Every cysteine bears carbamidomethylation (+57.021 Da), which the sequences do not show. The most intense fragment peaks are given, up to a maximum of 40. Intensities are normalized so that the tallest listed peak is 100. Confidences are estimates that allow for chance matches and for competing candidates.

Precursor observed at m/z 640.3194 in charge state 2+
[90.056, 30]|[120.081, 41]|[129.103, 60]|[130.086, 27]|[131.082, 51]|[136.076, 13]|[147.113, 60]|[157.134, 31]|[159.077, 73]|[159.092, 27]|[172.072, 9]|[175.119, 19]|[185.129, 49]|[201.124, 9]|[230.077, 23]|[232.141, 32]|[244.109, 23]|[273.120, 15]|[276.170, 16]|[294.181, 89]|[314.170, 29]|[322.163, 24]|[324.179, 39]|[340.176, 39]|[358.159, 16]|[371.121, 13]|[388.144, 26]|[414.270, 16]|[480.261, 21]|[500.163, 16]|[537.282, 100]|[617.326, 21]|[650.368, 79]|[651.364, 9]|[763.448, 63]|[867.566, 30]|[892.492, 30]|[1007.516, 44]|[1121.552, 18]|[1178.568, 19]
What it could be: {"TGNDELLGWFK": 0.99}
Formula: C59H86N14O18 | Calculated mass: 1278.6245 Da | Error: -0.2 ppm | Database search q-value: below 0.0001 | Protein match: Antifreeze protein (MXAN_5582, Q1D0V2) | Location: 150-160 | Precursor neutral mass: 1278.624 Da
Peak labels: 120.081: imm(F) | 129.103: y1-H2O | 130.086: y1-NH3 | 131.082: a2 | 147.113: y1 | 159.077: b2 | 159.092: imm(W) | 172.072: internal GN | 230.077: internal ND | 244.109: internal GW | 273.120: b3 | 276.170: y2-H2O | 294.181: y2 | 358.159: internal DEL | 371.121: b4-NH3 | 388.144: b4 | 480.261: y3 | 500.163: b5-NH3 | 537.282: y4 | 650.368: y5 | 763.448: y6 | 892.492: y7 | 1007.516: y8 | 1121.552: y9 | 1178.568: y10

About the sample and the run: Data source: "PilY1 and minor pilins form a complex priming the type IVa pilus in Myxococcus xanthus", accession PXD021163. Organism of origin: Myxococcus xanthus DK 1622. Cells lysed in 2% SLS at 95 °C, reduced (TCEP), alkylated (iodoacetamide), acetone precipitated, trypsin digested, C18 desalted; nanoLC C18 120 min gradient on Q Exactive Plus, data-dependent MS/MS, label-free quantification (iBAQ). Conditions of this sample: strain: DK1622 derivative. enzyme=trypsin.